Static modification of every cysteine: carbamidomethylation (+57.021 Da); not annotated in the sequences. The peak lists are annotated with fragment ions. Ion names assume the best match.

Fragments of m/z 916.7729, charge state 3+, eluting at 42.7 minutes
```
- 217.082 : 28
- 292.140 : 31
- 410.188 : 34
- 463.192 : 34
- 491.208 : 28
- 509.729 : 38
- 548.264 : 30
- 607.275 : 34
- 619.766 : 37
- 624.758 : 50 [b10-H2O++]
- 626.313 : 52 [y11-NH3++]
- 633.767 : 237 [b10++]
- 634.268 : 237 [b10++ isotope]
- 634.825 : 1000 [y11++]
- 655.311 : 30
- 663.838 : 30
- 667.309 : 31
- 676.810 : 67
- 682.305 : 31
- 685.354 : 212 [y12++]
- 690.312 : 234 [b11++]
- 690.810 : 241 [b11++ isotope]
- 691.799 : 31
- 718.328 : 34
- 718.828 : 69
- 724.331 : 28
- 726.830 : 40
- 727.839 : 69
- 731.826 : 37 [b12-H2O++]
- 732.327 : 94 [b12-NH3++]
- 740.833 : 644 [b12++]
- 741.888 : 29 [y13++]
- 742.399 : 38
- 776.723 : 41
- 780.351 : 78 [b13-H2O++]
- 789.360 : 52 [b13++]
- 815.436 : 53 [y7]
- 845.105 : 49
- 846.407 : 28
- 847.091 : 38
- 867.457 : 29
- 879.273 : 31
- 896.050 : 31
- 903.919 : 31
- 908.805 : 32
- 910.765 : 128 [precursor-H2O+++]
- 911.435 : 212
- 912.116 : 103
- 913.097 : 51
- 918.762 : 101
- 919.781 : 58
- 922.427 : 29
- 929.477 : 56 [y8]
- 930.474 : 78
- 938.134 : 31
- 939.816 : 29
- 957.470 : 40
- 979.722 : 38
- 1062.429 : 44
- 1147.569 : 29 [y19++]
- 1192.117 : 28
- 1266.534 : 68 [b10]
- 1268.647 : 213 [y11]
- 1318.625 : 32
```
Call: GFSYKDEYFELTPIENSYASFLK
ID confidence: 90%
PTMs: none
Precursor error: -1.4 ppm
Share of listed intensity explained: 65%
Bonds covered: 7 of 22
Precursor neutral mass: 2747.297 Da

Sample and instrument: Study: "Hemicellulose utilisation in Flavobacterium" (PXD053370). Sample source (organism): Flavobacterium sp. F52. Recorded for this sample: strain: DSM2064 (UW101); material: whole cells; medium: minimal A medium with glucose. Enzyme: trypsin. The data come from Orbitrap Fusion.